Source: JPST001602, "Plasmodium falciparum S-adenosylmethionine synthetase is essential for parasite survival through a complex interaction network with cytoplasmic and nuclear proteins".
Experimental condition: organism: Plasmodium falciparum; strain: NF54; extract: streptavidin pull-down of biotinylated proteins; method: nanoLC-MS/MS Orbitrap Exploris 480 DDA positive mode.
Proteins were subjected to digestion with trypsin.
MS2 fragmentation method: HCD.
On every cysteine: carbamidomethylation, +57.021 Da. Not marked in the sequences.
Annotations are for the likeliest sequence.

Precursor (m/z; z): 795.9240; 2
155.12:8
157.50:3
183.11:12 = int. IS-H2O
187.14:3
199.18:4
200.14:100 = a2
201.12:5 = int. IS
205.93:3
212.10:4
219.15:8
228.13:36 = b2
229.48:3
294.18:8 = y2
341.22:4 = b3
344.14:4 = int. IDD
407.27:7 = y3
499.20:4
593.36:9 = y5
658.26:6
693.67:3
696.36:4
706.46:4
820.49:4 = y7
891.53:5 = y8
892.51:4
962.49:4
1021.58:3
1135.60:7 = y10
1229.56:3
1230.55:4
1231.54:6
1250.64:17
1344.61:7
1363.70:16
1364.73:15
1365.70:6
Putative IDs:
1. NIIDDEANISVLFK, high
Elemental formula: C71H115N17O24; Monoisotopic mass: 1589.8301 Da; Backbone bonds with an ion: 8 of 13; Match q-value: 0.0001; Measured neutral mass: 1589.833 Da; Stretches of unproven order: N1-I2, D5-E6, N8-I9, S10-V11, F13-K14